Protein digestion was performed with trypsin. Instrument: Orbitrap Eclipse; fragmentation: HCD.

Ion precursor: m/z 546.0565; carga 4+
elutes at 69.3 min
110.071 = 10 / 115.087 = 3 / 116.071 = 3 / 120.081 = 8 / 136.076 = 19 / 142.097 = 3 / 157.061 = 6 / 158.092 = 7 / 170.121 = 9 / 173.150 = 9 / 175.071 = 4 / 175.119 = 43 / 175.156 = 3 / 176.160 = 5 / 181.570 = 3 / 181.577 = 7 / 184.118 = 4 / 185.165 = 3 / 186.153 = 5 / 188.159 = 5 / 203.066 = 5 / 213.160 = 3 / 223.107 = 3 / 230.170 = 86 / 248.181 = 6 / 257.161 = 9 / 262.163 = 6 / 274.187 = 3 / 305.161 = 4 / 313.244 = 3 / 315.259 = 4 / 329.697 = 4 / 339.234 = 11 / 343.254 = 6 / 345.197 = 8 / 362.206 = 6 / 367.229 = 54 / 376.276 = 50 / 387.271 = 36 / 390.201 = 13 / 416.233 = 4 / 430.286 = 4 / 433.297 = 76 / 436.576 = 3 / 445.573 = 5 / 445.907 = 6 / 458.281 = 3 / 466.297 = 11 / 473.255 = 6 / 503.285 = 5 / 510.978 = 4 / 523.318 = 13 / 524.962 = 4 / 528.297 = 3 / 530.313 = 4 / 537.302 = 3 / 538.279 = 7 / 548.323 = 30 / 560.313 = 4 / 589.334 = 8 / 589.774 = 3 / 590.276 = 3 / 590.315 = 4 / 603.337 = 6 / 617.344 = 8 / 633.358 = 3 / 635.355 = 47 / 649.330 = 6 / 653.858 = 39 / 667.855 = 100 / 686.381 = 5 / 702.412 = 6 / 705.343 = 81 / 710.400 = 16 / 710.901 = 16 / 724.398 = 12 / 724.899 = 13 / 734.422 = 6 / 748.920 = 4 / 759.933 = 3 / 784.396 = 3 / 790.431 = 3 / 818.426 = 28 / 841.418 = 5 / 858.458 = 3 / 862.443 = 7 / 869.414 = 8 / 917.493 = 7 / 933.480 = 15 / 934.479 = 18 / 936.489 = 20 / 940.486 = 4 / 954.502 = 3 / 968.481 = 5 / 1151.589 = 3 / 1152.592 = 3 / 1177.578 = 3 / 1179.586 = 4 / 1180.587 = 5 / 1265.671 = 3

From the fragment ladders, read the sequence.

The neutral mass of the precursor (m/z 546.0565, 4+) is 2180.197 Da.

Series: y; read from: C-terminus; start: water plus a proton (19.018):
y1 376.276: +357.258 = K(+229.16)
y2 433.297: +57.021 = G
y3 548.323: +115.026 = D
y4 635.355: +87.032 = S
y5 734.422: +99.067 = V
Mass difference, last y ion to MH+: 1446.78 = a stretch of undetermined residues

Start at 1.007 (a proton) and follow the b series from the N-terminus:
b1 367.229: +366.222 = H with the terminal +229.16
b2 466.297: +99.068 = V
b3 523.318: +57.021 = G
b4 686.381: +163.063 = Y

Across the two ladders, b 686.381 to the complement of y 734.422: 761.41 = a stretch of undetermined residues

Sequence with mass gaps: [+229.1629]-HVGY[gap 761.41]VSDGK[+229.1629].

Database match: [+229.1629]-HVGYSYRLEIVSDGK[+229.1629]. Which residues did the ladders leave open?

SYRLEI weighs 761.407, for the gap of 761.41.
The peptide's calculated mass is 2180.200 Da.

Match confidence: 0.99
Fragment annotation: imm. H = 110.071; imm. Y = 136.076; internal SD-CO = 175.071; b1²⁺ = 184.118; internal IV-CO = 185.165; internal SD = 203.066; internal IV = 213.160; intact tag = 230.170; b3²⁺ = 262.163; a1 = 339.234; b1 = 367.229; y1 = 376.276; y2 = 433.297; b9³⁺ = 445.573; b9³⁺ isotope = 445.907; b2 = 466.297; b3 = 523.318; y3-H2O = 530.313; b7-NH3²⁺ = 538.279; y3 = 548.323; b8²⁺ = 603.337; y4-H2O = 617.344; y4 = 635.355; b9²⁺ = 667.855; b4 = 686.381; b10²⁺ = 724.398; b10²⁺ isotope = 724.899; y5 = 734.422; y13²⁺ = 858.458
Looks chimeric with: [+229.1629]-C[+57.0215]LSDIVR (2+), giving y1 = 175.119; y2 = 274.187; y3 = 387.271; b2 = 503.285; y5 = 589.334; b3 = 590.315; y6 = 702.412; b4 = 705.343; b5 = 818.426; b6 = 917.493